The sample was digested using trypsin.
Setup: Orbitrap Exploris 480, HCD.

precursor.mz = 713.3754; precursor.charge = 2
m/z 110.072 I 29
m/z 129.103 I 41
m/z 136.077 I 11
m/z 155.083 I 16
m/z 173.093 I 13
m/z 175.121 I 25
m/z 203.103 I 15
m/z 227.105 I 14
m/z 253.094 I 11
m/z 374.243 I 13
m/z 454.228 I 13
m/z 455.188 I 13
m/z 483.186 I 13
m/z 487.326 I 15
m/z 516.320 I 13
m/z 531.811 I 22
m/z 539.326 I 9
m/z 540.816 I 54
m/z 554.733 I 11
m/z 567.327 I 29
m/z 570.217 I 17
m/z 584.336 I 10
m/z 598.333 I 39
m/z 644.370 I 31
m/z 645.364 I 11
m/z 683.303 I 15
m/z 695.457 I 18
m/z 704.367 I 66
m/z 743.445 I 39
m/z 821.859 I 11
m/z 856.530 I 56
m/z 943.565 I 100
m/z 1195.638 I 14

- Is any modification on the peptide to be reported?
  No reportable modification.

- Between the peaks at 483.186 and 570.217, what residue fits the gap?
  The separation is 87.031, consistent with serine (S) at residue mass 87.032.

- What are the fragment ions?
  943.565 is y_8, 704.367 is prec-H2O²⁺, 856.530 is y_7, 540.816 is y_9²⁺, 598.333 is y_10²⁺, 743.445 is y_6, 644.370 is y_5, 110.072 is imm. H, 175.121 is y_1, 531.811 is y_9-H2O²⁺, 570.217 is b_5, 203.103 is a_2, 683.303 is b_6, 1195.638 is y_10, 455.188 is a_4, 483.186 is b_4, 516.320 is y_4, 253.094 is int(DH)

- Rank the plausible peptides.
  TEDHSLVQELVR
Assignment confidence: 0.99

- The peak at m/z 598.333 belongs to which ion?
  At m/z 598.333 the ion is y_10²⁺, which denotes the last 10 residues (DHSLVQELVR), charge 2+.

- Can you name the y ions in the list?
  y1, y4, y5, y6, y7, y8, y9 and y10.

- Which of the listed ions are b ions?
  b4, b5 and b6.